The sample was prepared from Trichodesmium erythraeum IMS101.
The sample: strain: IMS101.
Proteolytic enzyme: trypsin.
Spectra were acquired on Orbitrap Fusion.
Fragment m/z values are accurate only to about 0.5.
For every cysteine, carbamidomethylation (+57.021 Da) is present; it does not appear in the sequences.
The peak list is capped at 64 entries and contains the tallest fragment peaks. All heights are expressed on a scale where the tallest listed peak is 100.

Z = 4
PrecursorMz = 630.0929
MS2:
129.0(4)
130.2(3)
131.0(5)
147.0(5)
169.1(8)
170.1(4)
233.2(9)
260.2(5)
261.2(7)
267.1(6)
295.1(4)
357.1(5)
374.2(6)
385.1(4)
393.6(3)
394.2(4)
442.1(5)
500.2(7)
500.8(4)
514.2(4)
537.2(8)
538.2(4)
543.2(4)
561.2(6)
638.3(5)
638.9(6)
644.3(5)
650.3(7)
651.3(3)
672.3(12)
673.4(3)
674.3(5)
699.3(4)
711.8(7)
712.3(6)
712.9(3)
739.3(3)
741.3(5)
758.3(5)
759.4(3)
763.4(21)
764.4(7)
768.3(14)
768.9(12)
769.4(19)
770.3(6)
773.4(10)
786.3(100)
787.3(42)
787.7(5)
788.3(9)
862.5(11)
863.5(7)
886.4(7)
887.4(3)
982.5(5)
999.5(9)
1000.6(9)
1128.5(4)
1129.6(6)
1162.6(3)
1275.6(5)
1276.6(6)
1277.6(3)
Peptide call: SAIRDENPVLFFEHVLLYNLK, confident, 99%
Theoretical neutral mass: 2516.3427 Da | Intensity explained: 67% | Backbone bonds with an ion: 16 of 20 | Species: Trichodesmium erythraeum
Peak assignments: 786.3 [b7], 787.3 [b7 isotope], 763.4 [y6], 769.4 [b7-NH3], 768.9 [y12++], 672.3 [b6], 862.5 [y7], 999.5 [y8], 537.2 [y4], 711.8 [y11++], 500.2 [y8++], 764.4 [y6 isotope], 650.3 [y5], 863.5 [y7 isotope], 374.2 [y3], 770.3 [b7-NH3 isotope], 1129.6 [b19++], 638.3 [y10++], 644.3 [a6], 260.2 [y2], 758.3 [a7], 442.1 [b8++], 147.0 [y1], 1275.6 [y10], 131.0 [a2], 357.1 [y3-NH3], 1128.5 [y9], 543.2 [b5], 129.0 [y1-H2O], 393.6 [b7++], 651.3 [y5 isotope], 673.4 [b6 isotope]